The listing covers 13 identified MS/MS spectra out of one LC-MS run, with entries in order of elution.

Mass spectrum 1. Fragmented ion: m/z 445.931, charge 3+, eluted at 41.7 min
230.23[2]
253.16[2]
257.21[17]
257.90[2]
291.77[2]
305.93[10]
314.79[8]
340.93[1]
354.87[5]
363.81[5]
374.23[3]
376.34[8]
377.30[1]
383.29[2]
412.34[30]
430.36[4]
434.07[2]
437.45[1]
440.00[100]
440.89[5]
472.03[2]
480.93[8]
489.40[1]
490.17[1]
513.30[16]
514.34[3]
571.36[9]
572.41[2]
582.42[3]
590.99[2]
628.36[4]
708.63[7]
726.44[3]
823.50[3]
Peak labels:
y(1) +K[TMT6plex] 376.34
y(2) +H 513.30
y(2) 2+ 257.21
y(3) +N[Deamidated] 628.36
y(3) 2+ 314.79
y(4) 2+ +H 383.29
b(3) +[TMT6plex]-ELV 571.36
b(4) 2+ +H 354.87
b(5) +N[Deamidated] 823.50
b(5) 2+ 412.34
precursor-H2O 3+ 440.00
y(1) isotope 377.30
y(2) isotope 514.34
b(3) isotope 572.41
Top hit: [TMT6plex]-ELVHN[Deamidated]HK[TMT6plex] (confidence 99%)
Monoisotopic mass: 1334.7712 Da; Matched intensity: 76%; Bonds covered: 4 of 6; Protein match: 40S ribosomal protein S6 (PAPYR_10162, A0ABQ8UC79); Species: Paratrimastix pyriformis

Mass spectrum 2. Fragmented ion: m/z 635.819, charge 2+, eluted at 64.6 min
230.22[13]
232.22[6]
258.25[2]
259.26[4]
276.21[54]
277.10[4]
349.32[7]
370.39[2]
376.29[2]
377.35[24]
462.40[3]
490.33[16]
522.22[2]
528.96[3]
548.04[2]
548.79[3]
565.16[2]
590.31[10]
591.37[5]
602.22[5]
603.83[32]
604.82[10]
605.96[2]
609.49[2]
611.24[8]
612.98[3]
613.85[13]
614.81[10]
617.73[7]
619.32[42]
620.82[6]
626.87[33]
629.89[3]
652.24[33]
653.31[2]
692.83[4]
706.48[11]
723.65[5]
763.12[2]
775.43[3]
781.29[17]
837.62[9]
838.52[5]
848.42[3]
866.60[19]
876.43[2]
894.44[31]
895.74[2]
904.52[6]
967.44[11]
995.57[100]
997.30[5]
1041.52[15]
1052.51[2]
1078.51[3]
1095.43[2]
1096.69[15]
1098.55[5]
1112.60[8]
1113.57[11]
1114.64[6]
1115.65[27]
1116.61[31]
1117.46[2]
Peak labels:
y(2) +TR 276.21
y(4) +C[Carbamidomethyl]E 565.16
y(5) +S 652.24
y(6) +E 781.29
y(7) +I 894.44
b(1) +[TMT6plex]-F 377.35
b(2) +I 490.33
b(3) +E 619.32
b(4) +S 706.48
b(5) +C[Carbamidomethyl] 866.60
b(6) +E 995.57
b(7) +T 1096.69
y(2)-H2O 258.25
y(2)-NH3 259.26
y(7)-H2O 876.43
b(5)-H2O 848.42
b(7)-H2O 1078.51
a(1) 349.32
a(2) 462.40
a(6) 967.44
precursor-H2O 2+ 626.87
y(5) isotope 653.31
Top hit: [TMT6plex]-FIESC[Carbamidomethyl]ETR (confidence 99%)
Monoisotopic mass: 1269.6226 Da; Matched intensity: 59%; Bonds covered: 7 of 7; Protein match: Nucleolar protein 1 (PAPYR_1303, A0ABQ8UXL4); Species: Paratrimastix pyriformis

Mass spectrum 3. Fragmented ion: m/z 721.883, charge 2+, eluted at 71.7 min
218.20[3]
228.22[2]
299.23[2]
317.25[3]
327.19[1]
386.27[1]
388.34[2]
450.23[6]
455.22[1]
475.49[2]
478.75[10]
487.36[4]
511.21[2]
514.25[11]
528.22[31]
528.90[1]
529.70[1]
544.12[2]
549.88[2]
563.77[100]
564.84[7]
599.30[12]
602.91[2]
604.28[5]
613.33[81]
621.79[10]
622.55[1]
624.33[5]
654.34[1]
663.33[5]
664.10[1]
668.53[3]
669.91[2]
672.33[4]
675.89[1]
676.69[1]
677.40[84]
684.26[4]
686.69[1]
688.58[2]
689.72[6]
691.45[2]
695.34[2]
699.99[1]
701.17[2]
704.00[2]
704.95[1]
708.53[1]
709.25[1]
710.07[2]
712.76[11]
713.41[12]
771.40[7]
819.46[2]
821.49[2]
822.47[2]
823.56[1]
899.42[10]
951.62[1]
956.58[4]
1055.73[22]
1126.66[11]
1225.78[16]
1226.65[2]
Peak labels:
y(2) +QA 218.20
y(3) +V 317.25
y(7) 672.33
y(8) +F 819.46
b(4) 624.33
b(5) +F 771.40
b(6) +Q 899.42
b(8) +GV 1055.73
b(8) 2+ 528.22
b(9) +A 1126.66
b(9) 2+ 563.77
b(10) +V 1225.78
b(10) 2+ 613.33
b(11) 2+ +Q 677.40
y(3)-H2O 299.23
y(9) 2+ or b(7) 2+ 478.75
precursor-H2O 2+ 712.76
b(10) isotope 1226.65
Top hit: [TMT6plex]-GAEHFQGVAVQA (confidence 99%)
Monoisotopic mass: 1441.7517 Da; Matched intensity: 75%; Bonds covered: 7 of 11; Protein match: Acetyl-CoA synthetase (PAPYR_6378, A0ABQ8UIG0); Species: Paratrimastix pyriformis

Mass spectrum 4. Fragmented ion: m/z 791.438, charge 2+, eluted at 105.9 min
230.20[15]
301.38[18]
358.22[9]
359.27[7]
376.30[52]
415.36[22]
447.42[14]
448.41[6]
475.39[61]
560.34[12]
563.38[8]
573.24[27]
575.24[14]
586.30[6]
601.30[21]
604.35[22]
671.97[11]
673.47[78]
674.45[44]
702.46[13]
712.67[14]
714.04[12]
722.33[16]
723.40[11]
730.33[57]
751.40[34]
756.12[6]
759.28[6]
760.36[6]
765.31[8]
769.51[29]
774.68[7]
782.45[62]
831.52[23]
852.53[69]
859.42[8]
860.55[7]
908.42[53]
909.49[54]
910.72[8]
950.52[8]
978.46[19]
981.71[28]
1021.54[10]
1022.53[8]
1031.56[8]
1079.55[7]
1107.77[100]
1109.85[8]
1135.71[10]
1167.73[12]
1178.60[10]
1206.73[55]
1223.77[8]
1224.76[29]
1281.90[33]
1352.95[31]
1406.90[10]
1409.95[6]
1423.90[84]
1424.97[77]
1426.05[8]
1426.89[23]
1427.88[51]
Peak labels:
y(1) +K[TMT6plex] 376.30
y(2) +V 475.39
y(3) +E 604.35
y(4) +F 751.40
y(5) +T 852.53
y(6) +E 981.71
y(7) +W 1167.73
y(8) +G 1224.76
y(9) +G 1281.90
b(1) +[TMT6plex]-A 301.38
b(2) +G 358.22
b(3) +G 415.36
b(4) +W 601.30
b(5) +E 730.33
b(6) +T 831.52
b(7) +F 978.46
b(8) +E 1107.77
b(9) +V 1206.73
y(3)-H2O 586.30
a(5) 702.46
a(8) 1079.55
precursor-H2O 2+ 782.45
Top hit: [TMT6plex]-AGGWETFEVK[TMT6plex] (confidence 99%)
Monoisotopic mass: 1580.8604 Da; Matched intensity: 47%; Bonds covered: 9 of 9; Protein match: Fascin-like domain-containing protein (PAPYR_8497, A0ABQ8UF56); Species: Paratrimastix pyriformis

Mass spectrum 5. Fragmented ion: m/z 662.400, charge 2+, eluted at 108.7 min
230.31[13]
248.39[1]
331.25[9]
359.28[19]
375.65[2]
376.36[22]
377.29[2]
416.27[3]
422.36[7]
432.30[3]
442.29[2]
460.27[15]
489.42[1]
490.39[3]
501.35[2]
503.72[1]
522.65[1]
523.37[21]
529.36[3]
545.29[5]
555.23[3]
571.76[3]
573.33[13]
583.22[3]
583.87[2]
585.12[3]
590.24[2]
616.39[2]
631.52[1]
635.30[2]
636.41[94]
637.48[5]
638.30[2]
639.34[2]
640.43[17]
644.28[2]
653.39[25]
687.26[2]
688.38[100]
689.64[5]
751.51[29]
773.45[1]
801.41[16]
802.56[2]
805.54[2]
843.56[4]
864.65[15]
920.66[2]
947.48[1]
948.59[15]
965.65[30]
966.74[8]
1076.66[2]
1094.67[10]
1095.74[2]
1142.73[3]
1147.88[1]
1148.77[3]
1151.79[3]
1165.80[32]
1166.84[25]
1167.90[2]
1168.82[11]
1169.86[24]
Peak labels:
y(1) +K[TMT6plex] 376.36
y(2) +F 523.37
y(3) +L 636.41
y(4) +D 751.51
y(5) +I 864.65
y(6) +T 965.65
b(1) +[TMT6plex]-E 359.28
b(2) +T 460.27
b(3) +I 573.33
b(4) +D 688.38
b(5) +L 801.41
b(6) +F 948.59
b(2)-H2O 442.29
b(3)-H2O 555.23
a(1) 331.25
a(2) 432.30
a(3) 545.29
a(6) 920.66
precursor-H2O 2+ 653.39
y(1) isotope 377.29
y(3) isotope 637.48
b(5) isotope 802.56
y(6) isotope 966.74
Top hit: [TMT6plex]-ETIDLFK[TMT6plex] (confidence 99%)
Monoisotopic mass: 1322.7851 Da; Matched intensity: 68%; Bonds covered: 6 of 6; Protein match: NAD(P) transhydrogenase, mitochondrial (PAPYR_8461, B0F474); Species: Paratrimastix pyriformis

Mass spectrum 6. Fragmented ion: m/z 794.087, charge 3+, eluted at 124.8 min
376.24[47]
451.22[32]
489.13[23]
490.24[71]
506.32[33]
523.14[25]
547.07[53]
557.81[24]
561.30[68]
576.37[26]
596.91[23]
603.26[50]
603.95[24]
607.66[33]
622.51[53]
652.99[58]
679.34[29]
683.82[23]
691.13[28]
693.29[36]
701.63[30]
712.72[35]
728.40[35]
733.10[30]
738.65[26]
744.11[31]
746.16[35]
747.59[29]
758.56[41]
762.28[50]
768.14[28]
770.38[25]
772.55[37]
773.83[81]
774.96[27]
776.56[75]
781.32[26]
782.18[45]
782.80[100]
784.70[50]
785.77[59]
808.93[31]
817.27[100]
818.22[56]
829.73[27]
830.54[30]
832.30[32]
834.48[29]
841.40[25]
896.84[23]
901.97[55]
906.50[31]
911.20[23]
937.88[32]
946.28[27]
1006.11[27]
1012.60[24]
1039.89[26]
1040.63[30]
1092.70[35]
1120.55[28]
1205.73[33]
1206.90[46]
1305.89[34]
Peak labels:
y(1) +K[TMT6plex] 376.24
y(2) +N 490.24
y(3) +A 561.30
y(4) +W 747.59
y(5) +S 834.48
b(6) 906.50
b(8) +WI 1205.73
b(8) 2+ 603.26
b(9) 2+ +V 652.99
b(11) 2+ +QN 773.83
b(12) 2+ +S 817.27
b(14) 2+ +WA 946.28
Top hit: [TMT6plex]-ENGVNYWIVQNSWANK[TMT6plex] (confidence 90%)
Monoisotopic mass: 2379.2377 Da; Matched intensity: 25%; Bonds covered: 8 of 15; Protein match: Gut-specific cysteine proteinase (PAPYR_6315, A0ABQ8UFJ1); Species: Paratrimastix pyriformis

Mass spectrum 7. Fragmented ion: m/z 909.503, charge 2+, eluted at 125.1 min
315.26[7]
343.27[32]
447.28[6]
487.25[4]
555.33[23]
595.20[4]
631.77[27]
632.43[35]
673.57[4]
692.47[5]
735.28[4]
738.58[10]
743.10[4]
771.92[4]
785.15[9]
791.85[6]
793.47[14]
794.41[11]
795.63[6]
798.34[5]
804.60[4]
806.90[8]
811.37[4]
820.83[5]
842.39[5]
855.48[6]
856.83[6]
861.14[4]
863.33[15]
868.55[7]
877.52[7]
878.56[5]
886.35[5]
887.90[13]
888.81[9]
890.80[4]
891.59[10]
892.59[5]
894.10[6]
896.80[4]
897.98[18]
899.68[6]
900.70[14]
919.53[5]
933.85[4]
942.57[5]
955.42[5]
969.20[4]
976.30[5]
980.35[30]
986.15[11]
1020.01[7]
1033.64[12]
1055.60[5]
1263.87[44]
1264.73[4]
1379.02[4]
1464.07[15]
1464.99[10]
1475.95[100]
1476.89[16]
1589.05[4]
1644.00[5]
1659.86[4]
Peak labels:
y(4) 487.25
y(6) +FT 735.28
y(8) +GA 863.33
y(10) +GI 1033.64
y(12) +TQ[Deamidated] 1263.87
y(12) 2+ 632.43
y(14) +PD 1475.95
y(14) 2+ 738.58
b(1) +[TMT6plex]-I 343.27
b(3) +PD 555.33
b(6) +TQ[Deamidated]G 842.39
b(7) +I 955.42
b(14) 1644.00
a(1) 315.26
a(9) 1055.60
precursor-H2O 2+ 900.70
y(12) isotope 1264.73
y(14) isotope 1476.89
Top hit: [TMT6plex]-IPDTQ[Deamidated]GIGAFTALQR (confidence 98%)
Monoisotopic mass: 1816.9886 Da; Matched intensity: 49%; Bonds covered: 8 of 14; Protein match: Dipeptidyl-peptidase 4 (PAPYR_119, A0ABQ8UZB7); Species: Paratrimastix pyriformis

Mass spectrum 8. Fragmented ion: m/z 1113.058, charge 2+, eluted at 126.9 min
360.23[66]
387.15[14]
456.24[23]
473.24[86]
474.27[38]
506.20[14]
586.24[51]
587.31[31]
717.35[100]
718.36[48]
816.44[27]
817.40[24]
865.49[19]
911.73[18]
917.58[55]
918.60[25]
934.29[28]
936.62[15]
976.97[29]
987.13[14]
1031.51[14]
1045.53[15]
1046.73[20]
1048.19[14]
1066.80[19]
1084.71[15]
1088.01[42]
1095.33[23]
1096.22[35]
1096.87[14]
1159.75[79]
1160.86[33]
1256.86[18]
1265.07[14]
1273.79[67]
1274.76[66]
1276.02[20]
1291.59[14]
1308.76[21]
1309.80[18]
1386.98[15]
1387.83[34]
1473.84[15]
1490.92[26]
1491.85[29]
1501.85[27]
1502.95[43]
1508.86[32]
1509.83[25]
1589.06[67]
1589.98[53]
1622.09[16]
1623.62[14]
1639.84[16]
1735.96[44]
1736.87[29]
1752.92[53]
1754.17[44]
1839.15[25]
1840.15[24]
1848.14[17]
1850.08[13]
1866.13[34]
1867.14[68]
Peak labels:
y(3) +ANR 360.23
y(4) +I 473.24
y(5) +I 586.24
y(6) +M 717.35
y(7) +V 816.44
y(8) +T 917.58
y(9) +Q 1045.53
y(10) +N 1159.75
y(11) +N 1273.79
y(12) +L 1386.98
y(13) +D 1501.85
y(14) +S 1589.06
y(16) +SY 1839.15
y(17) 2+ +L 976.97
b(3) +C[Carbamidomethyl]IL 387.15
b(9) 1066.80
b(11) +NQ 1308.76
b(13) +TV 1508.86
b(14) +M 1639.84
b(15) +I 1752.92
b(16) +I 1866.13
b(11)-NH3 1291.59
b(13)-NH3 1491.85
b(4)-H2O or y(4)-NH3 456.24
y(6) isotope 718.36
y(8) isotope 918.60
y(10) isotope 1160.86
y(11) isotope 1274.76
b(11) isotope 1309.80
b(13) isotope 1509.83
y(14) isotope 1589.98
y(16) isotope 1840.15
Top hit: C[Carbamidomethyl]ILSYSDLNNQTVMIIANR (confidence 99%)
Monoisotopic mass: 2224.0980 Da; Matched intensity: 61%; Bonds covered: 14 of 18; Protein match: Cobalamin synthesis protein P47K (PAPYR_6463, A0ABQ8UME8); Species: Paratrimastix pyriformis

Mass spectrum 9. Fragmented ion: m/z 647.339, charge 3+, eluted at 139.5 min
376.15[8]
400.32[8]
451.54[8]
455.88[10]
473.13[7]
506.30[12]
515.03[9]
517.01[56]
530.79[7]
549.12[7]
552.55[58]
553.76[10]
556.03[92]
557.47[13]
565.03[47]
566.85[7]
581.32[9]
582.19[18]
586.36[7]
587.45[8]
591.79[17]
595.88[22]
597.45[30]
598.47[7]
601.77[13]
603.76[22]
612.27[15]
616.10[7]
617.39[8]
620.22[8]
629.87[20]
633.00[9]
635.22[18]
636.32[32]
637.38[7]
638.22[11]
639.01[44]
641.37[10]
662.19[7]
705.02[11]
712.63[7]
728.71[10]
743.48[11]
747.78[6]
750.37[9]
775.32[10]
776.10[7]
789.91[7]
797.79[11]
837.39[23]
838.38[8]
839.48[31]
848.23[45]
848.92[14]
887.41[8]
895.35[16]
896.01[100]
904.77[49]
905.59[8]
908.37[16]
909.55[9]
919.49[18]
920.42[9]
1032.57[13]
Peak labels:
y(5) 635.22
y(6) +D 750.37
y(7) +S 837.39
y(8) +A 908.37
b(7) 919.49
b(8) +L 1032.57
b(8) 2+ 517.01
b(9) 2+ +A 552.55
b(10) 2+ +S 595.88
b(14) 2+ 848.23
b(15) 2+ +L 904.77
y(10)-H2O 2+ 530.79
precursor-H2O 3+ 641.37
y(7) isotope 838.38
y(8) isotope 909.55
b(7) isotope 920.42
Top hit: [TMT6plex]-ILVGYSGLASDC[Carbamidomethyl]QTLN (confidence 90%)
Monoisotopic mass: 1938.9924 Da; Matched intensity: 32%; Bonds covered: 7 of 15; Protein match: Proteasome subunit beta type-3 (PAPYR_2244, A0ABQ8UPX2); Species: Paratrimastix pyriformis

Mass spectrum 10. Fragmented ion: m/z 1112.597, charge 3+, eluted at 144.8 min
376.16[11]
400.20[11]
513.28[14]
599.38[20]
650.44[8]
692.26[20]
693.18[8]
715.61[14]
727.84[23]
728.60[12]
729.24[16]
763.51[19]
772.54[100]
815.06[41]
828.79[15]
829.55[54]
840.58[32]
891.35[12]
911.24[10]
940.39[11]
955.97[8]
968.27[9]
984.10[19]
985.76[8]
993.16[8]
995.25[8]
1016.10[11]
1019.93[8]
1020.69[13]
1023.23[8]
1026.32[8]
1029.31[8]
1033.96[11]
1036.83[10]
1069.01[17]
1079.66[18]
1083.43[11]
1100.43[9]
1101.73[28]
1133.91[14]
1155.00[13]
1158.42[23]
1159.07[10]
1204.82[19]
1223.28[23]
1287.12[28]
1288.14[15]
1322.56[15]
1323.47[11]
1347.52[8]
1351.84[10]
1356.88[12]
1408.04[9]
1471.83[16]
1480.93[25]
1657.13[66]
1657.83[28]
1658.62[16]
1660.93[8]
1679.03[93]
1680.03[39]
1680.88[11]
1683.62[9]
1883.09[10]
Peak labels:
y(1) +K[TMT6plex] 376.16
y(5) 763.51
y(7) +EQ 1020.69
y(8) +L 1133.91
y(9) +A 1204.82
y(10) +F 1351.84
y(13) +PET 1679.03
b(2) +[TMT6plex]-GL 400.20
b(4) +IH 650.44
b(9) 2+ 599.38
b(11) 2+ +MT 715.61
b(13) 2+ +GG 772.54
b(14) +I 1657.13
b(16) +PE 1883.09
b(19) 2+ +TFA 1101.73
b(20) 2+ +L 1158.42
b(22) 2+ +EQ 1287.12
b(23) 2+ +A 1322.56
y(17)-H2O 2+ 995.25
b(24)-H2O 2+ 1356.88
y(13) isotope 1680.03
Top hit: [TMT6plex]-GLIHYGLVDMTGGIPETFALEQASTQK[TMT6plex] via the M+1 peak (confidence 99%)
Monoisotopic mass: 3333.7685 Da; Matched intensity: 47%; Bonds covered: 14 of 26; Protein match: Calpain-type cysteine protease ADL1 (PAPYR_1190, A0ABQ8USC0); Species: Paratrimastix pyriformis

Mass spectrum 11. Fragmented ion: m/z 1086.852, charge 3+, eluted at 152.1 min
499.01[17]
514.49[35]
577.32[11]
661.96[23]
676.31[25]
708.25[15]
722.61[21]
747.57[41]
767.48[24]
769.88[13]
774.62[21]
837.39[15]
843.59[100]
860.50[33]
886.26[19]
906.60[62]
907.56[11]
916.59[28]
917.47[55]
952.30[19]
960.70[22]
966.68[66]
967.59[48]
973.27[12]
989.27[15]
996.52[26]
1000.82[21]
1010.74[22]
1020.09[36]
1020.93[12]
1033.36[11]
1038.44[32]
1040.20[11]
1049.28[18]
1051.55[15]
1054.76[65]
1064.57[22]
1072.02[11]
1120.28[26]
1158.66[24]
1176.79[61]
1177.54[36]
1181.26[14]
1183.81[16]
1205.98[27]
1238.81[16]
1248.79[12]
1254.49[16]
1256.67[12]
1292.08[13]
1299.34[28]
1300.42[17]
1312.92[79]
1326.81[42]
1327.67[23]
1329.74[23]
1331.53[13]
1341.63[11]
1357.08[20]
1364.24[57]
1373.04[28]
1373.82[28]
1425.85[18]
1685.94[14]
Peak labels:
y(4) 514.49
y(8) 906.60
y(12) 1326.81
y(13) +V 1425.85
y(25) 2+ 1357.08
b(7) 996.52
b(7) 2+ 499.01
b(12) 2+ 722.61
b(14) +LE 1685.94
b(14) 2+ 843.59
b(16) 2+ +FV 966.68
b(18) 2+ +SG 1038.44
b(19) 2+ +Y 1120.28
b(20) 2+ +L 1176.79
b(22) 2+ +GS 1248.79
b(23) 2+ +T 1299.34
b(24) 2+ +F 1373.04
b(11) or y(24) 2+ 1312.92
y(8) isotope 907.56
y(12) isotope 1327.67
Top hit: [TMT6plex]-MGQSHPEAMGGMLEFVSGYLGSTFPNQR via the M+1 peak (confidence 90%)
Monoisotopic mass: 3256.5307 Da; Matched intensity: 42%; Bonds covered: 12 of 27; Protein match: Uncharacterized protein (PAPYR_7483, A0ABQ8UD57); Species: Paratrimastix pyriformis

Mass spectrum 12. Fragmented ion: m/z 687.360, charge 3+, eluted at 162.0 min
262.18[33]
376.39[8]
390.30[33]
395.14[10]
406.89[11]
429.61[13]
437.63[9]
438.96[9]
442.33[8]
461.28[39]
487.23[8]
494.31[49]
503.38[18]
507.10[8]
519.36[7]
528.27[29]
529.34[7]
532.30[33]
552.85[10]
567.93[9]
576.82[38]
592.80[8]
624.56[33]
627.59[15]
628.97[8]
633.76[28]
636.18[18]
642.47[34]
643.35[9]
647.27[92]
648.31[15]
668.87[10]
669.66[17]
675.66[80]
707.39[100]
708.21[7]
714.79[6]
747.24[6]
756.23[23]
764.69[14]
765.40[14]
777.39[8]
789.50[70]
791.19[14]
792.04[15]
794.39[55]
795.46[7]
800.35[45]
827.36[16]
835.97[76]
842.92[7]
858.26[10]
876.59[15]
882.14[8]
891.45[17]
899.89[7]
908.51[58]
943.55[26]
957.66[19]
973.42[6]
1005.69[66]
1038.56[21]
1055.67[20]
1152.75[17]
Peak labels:
y(2) +SR 262.18
y(3) +Q 390.30
y(4) +A 461.28
y(5) +A 532.30
y(6) +D 647.27
y(7) +F 794.39
y(8) +N 908.51
y(9) 2+ +F 528.27
y(10) 2+ +E 592.80
y(11) 2+ +S 636.18
b(2) +[TMT6plex]-VL 442.33
b(4) +SL 642.47
b(5) +F 789.50
b(6) +S 876.59
b(6) 2+ 438.96
b(7) +E 1005.69
b(8) +F 1152.75
b(8) 2+ 576.82
b(9) 2+ +N 633.76
b(10) 2+ +F 707.39
b(11) 2+ +D 765.40
b(12) 2+ +A 800.35
b(13) 2+ +A 835.97
b(14) 2+ +Q 899.89
b(15) 2+ +S 943.55
y(7)-NH3 777.39
y(9)-H2O 2+ 519.36
b(8)-H2O 2+ 567.93
b(4) isotope 643.35
y(6) isotope 648.31
y(7) isotope 795.46
Top hit: [TMT6plex]-VLSLFSEFNFDAAQSR (confidence 99%)
Monoisotopic mass: 2059.0577 Da; Matched intensity: 66%; Bonds covered: 13 of 15; Protein match: Eukaryotic translation initiation factor 3 subunit E (PAPYR_4895, A0ABQ8UM88); Species: Paratrimastix pyriformis

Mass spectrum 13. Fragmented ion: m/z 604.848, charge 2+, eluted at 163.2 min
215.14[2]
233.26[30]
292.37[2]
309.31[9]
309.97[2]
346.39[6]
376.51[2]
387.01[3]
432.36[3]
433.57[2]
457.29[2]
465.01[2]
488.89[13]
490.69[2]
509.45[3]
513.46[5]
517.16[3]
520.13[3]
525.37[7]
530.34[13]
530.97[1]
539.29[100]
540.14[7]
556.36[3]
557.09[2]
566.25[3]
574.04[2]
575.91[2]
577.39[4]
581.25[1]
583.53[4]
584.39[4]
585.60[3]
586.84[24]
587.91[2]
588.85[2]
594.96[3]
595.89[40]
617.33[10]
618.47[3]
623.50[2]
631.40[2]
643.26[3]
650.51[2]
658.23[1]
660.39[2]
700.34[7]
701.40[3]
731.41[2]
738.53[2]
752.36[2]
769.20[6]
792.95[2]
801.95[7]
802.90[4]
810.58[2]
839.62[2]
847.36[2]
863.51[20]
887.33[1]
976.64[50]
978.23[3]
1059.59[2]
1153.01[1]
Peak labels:
y(2) +TL 233.26
y(3) +I 346.39
y(4) +Y 509.45
y(5) +G 566.25
y(6) +W 752.36
b(2) +[TMT6plex]-IN 457.29
b(3) +W 643.26
b(4) +G 700.34
b(5) +Y 863.51
b(6) +I 976.64
y(2)-H2O 215.14
precursor-H2O 2+ 595.89
b(4) isotope 701.40
Top hit: [TMT6plex]-INWGYITL (confidence 99%)
Monoisotopic mass: 1207.6804 Da; Matched intensity: 37%; Bonds covered: 5 of 7; Protein match: Glutaminase A (PAPYR_4130, A0ABQ8UPV1); Species: Paratrimastix pyriformis

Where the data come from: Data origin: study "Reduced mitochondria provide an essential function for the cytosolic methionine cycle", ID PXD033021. Species of origin: Paratrimastix pyriformis. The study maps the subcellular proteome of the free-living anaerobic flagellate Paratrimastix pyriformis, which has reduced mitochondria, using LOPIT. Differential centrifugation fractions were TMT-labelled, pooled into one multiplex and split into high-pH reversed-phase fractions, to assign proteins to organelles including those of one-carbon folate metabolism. Conditions of this sample: material: cells; tmt channels: differential centrifugation subcellular fractions (LOPIT). Digestion protease: trypsin. Which instrument and fragmentation? Orbitrap Fusion and CID. Expect fragment mass errors of up to 0.5 m/z.